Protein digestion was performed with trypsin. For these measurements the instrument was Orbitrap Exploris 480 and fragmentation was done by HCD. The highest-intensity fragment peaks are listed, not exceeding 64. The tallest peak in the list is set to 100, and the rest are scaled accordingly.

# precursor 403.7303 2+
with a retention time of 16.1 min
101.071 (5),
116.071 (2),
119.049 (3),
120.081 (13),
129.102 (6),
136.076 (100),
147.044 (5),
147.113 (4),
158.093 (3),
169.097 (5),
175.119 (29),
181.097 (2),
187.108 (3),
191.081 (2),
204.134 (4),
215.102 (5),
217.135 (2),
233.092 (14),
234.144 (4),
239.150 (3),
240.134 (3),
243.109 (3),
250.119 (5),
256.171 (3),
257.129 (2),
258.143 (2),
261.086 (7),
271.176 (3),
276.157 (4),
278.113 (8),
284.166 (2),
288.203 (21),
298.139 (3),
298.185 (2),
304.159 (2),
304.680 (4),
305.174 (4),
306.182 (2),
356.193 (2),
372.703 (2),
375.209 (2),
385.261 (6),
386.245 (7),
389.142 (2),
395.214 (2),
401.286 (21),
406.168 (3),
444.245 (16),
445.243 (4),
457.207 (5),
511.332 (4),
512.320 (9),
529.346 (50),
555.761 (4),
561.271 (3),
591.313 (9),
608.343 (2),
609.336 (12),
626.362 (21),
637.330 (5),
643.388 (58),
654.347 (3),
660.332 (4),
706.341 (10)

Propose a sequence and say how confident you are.
NYGALLR
Estimated probability: 85%
Not ruled out: YNGALLR (prob. 15%)
The peaks leave doubt about the order of one residue pair.

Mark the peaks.
ion	m/z
y1	175.119
y2	288.203
y3	401.286
y5	529.346
b2	278.113
b4	406.168
y1-NH3	158.093
y2-NH3	271.176
y5-NH3	512.320
b2-NH3	261.086
b4-NH3	389.142
a2	250.119
precursor-NH3^2+	395.214
immonium Y	136.076

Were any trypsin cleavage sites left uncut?
Count: 0.

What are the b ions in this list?
b2 and b4.

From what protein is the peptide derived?
Glycosyl transferase family 1 domain-containing protein (CXU22_08755, A0A2N8HD49), residues 201 to 207.

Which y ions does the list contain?
y1, y2, y3 and y5.